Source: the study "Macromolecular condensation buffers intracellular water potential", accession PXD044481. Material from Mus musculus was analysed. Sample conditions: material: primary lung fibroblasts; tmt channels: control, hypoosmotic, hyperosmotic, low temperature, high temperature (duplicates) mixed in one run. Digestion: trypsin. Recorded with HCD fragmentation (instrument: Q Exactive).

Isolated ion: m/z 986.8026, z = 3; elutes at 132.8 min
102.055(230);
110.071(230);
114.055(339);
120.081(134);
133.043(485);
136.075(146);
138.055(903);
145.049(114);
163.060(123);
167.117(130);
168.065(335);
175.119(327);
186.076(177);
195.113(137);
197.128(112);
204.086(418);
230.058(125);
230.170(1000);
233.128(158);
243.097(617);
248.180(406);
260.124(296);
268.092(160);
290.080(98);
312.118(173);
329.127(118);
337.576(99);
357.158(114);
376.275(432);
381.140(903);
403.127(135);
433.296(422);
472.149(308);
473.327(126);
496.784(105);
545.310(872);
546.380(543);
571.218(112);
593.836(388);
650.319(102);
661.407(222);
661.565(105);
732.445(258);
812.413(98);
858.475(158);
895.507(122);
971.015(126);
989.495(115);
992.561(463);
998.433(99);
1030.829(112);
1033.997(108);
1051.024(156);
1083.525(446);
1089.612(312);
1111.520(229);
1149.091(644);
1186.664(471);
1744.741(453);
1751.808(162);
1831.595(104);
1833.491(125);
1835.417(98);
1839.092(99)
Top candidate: [+42.0106]-AEC[+57.0215]C[+57.0215]VPVC[+57.0215]PRPMC[+57.0215]IPPPYADLGK[+229.1629]
Estimated confidence: high
Other candidates: none close
Monoisotopic mass: 2957.3933 Da | Precursor error: -2.5 ppm | Bond coverage: 15 of 22 | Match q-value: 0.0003 | Protein match: Non-selective voltage-gated ion channel VDAC2 (Vdac2, Q60930) | Taxon: Mus musculus
Fragment ions: 102.055 imm E; 114.055 b1; 133.043 imm C(cam); 136.075 imm Y; 230.170 whole tag; 243.097 b2; 357.158 int(C[+57.0215]VP); 376.275 y1; 403.127 b3; 433.296 y2; 496.784 y7++; 545.310 y8++; 546.380 y3; 593.836 y9++; 661.407 y4; 732.445 y5; 895.507 y6; 971.015 y15++; 992.561 y7; 1051.024 y16++; 1089.612 y8; 1149.091 y18++; 1186.664 y9